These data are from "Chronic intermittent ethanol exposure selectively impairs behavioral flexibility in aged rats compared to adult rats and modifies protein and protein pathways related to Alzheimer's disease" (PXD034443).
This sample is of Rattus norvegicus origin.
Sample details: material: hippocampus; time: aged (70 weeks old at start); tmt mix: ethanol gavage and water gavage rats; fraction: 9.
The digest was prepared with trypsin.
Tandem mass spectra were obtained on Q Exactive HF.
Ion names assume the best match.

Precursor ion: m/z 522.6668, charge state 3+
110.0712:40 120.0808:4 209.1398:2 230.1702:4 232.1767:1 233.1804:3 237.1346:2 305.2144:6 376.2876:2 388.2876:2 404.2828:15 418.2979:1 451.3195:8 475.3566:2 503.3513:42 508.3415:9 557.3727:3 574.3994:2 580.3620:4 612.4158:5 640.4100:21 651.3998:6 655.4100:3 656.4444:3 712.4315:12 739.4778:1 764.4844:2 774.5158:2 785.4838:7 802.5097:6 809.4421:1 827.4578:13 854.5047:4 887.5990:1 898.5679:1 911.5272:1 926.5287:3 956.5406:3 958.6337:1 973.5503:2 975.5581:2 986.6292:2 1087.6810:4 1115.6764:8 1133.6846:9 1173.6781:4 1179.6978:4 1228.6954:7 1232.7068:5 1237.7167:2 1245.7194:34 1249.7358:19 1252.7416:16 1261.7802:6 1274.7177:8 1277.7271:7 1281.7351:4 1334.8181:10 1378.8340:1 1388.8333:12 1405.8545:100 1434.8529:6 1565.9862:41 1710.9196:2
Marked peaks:
| m/z | ion |
|---|---|
| 451.3195 | y1 |
| 580.3620 | y2 |
| 651.3998 | y3 |
| 764.4844 | y4 |
| 418.2979 | b1 |
| 574.3994 | b2 |
| 802.5097 | b4 |
| 986.6292 | b6 |
| 1115.6764 | b7 |
| 975.5581 | y6-NH3 |
| 557.3727 | b2-NH3 |
| 656.4444 | b3-NH3 |
| 785.4838 | b4-NH3 |
| 898.5679 | b5-NH3 |
| 774.5158 | a4 |
| 958.6337 | a6 |
| 1087.6810 | a7 |
| 1565.9862 | precursor |
| 305.2144 | intact tag |
Assignment: [TMTpro]-LRVELAEK[TMTpro]
Match probability: 90%
Close rivals: -
Modifications: a TMTpro tag on the N-terminus and a TMTpro tag on K8 | Theoretical neutral mass: 1564.9798 Da | Matched intensity: 19% | Taxon: Rattus norvegicus